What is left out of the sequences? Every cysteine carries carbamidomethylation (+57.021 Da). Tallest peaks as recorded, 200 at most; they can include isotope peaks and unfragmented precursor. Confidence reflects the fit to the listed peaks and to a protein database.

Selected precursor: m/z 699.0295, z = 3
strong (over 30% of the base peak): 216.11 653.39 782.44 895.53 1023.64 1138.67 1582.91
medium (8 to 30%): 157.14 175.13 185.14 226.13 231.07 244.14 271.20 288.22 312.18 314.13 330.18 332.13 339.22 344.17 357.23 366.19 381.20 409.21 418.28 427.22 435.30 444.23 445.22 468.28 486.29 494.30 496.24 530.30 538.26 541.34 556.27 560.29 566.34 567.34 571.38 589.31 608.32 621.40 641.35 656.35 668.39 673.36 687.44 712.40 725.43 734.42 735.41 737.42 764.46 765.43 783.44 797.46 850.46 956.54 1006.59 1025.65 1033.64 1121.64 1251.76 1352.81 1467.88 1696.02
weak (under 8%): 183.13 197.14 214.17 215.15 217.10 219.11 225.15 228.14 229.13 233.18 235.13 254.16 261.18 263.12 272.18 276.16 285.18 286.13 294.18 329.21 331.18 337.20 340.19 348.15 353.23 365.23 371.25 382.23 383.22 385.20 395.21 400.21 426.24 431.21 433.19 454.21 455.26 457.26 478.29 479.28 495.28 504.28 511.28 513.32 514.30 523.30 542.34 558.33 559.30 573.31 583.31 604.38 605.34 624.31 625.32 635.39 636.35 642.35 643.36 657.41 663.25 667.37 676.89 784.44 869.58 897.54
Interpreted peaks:
| m/z | ion |
|---|---|
| 175.13 | y1 +R |
| 288.22 | y2 +L |
| 435.30 | y3 +F |
| 566.34 | y4 +M |
| 653.39 | y5 +S |
| 782.44 | y6 +E |
| 895.53 | y7 +L |
| 1023.64 | y8 +K |
| 1138.67 | y9 +D |
| 1251.76 | y10 +L |
| 1352.81 | y11 +T |
| 676.89 | y11²⁺ |
| 1467.88 | y12 +D |
| 734.42 | y12²⁺ |
| 1582.91 | y13 +D |
| 1696.02 | y14 +L |
| 185.14 | b2 +AL |
| 400.21 | b4 +SQ |
| 513.32 | b5 +L |
| 271.20 | y2-NH3 |
| 635.39 | y5-H2O |
| 764.46 | y6-H2O |
| 1006.59 | y8-NH3 |
| 1121.64 | y9-NH3 |
| 254.16 | b3-H2O |
| 496.24 | b5-NH3 |
| 244.14 | a3 |
| 157.14 | y1-H2O or a2 |
| 418.28 | y3-NH3 or y10³⁺ |
| 725.43 | b7-H2O or y12-H2O²⁺ |
| 765.43 | b14²⁺ or y6-NH3 |
| 567.34 | y4 13C |
| 783.44 | y6 13C |
Peptide matches: {"ALSQLDDTLDKLESMFLR": 0.99}
Elemental formula: C91H151N23O31S; Theoretical neutral mass: 2094.0667 Da; Precursor mass error: -0.0 ppm; Source protein: glutathione transferase (gstt2, A0A671U2N9); Measured neutral mass: 2094.067 Da

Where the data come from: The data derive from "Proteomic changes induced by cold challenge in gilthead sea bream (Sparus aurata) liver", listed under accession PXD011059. Origin (species): Sparus aurata. Recorded for this sample: material: liver (pool of three fish); time: t0 (start, 18 °C); medium: experimental feed formulation; setting: recirculating aquaculture system tanks; extract: urea/thiourea/CHAPS protein extract, filter-aided tryptic digest. enzyme=trypsin. Measurements were performed with Q-Tof Ultima as the instrument. MS2 resolution: low (0.5 m/z tolerance).